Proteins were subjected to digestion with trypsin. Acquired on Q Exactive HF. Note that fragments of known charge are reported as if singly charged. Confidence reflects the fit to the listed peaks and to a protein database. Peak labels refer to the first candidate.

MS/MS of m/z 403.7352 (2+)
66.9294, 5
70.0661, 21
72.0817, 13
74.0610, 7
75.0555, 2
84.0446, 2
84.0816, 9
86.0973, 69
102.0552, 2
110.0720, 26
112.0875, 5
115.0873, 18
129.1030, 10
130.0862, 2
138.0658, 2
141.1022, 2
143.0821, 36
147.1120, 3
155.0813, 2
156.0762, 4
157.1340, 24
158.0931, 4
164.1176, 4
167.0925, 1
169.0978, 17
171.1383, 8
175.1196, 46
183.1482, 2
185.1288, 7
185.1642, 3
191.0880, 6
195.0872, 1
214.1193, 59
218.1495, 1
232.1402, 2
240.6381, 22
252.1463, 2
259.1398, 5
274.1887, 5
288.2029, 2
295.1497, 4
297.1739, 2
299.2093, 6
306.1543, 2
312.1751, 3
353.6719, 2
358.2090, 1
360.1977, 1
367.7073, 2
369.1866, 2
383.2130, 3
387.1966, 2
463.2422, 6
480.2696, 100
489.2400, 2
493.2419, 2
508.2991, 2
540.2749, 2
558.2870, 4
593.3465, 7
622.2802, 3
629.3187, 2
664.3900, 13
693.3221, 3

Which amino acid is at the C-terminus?
R, arginine.

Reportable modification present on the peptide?
No, none.

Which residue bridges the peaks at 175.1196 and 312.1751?
Measured gap 137.0555 versus residue mass 137.0589: a match to histidine (H).

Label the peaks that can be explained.
175.1196 [y(1) +R], 312.1751 [y(2) +H], 383.2130 [y(3) +A], 480.2696 [y(4) +P], 240.6381 [y(4)^2], 593.3465 [y(5) +I], 664.3900 [y(6) +A], 143.0821 [b(2) +AA], 214.1193 [b(3) +A], 158.0931 [y(1)-NH3], 295.1497 [y(2)-NH3], 463.2422 [y(4)-NH3], 115.0873 [a(2)], 141.1022 [internal-PA-CO], 157.1340 [internal-AI-CO], 169.0978 [internal-PA], 185.1288 [internal-AI], 306.1543 [internal-PAH], 70.0661 [imm P], 86.0973 [imm L/I], 110.0720 [imm H], 112.0875 [imm R-NH3]

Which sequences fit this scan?
AAAIPAHR
Assignment confidence: 99%
Alternative assignments: none close

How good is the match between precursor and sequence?
The computed m/z is 403.7352; the error is therefore 0.0 ppm.

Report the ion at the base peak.
Identity of m/z 480.2696: y(4) - the last 4 residues (PAHR), charge 1+.